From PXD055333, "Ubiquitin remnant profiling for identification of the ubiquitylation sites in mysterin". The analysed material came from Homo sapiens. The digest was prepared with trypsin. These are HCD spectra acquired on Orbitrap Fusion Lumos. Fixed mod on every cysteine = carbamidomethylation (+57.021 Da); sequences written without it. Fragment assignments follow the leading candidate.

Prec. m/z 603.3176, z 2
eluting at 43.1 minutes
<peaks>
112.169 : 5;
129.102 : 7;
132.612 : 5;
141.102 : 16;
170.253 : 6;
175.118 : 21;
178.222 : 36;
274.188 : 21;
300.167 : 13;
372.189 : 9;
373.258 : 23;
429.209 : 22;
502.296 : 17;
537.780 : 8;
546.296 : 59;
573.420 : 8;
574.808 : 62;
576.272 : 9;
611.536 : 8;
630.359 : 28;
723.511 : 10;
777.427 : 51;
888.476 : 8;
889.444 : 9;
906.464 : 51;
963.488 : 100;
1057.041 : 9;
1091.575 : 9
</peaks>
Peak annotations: 175.118 -> y1+; 274.188 -> y2+; 373.258 -> y3+; 502.296 -> y4+; 630.359 -> y5+; 777.427 -> y6+; 906.464 -> y7+; 963.488 -> y8+; 300.167 -> b2+; 429.209 -> b3+; 576.272 -> b4+; 889.444 -> y7-NH3+
Proposed sequence: K[GG]GEFQEVVR
Probability correct: 99%
Next best: none close
Formula: C52H84N16O17
Bond coverage: 8 of 8
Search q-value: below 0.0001
Stretches of unproven order: none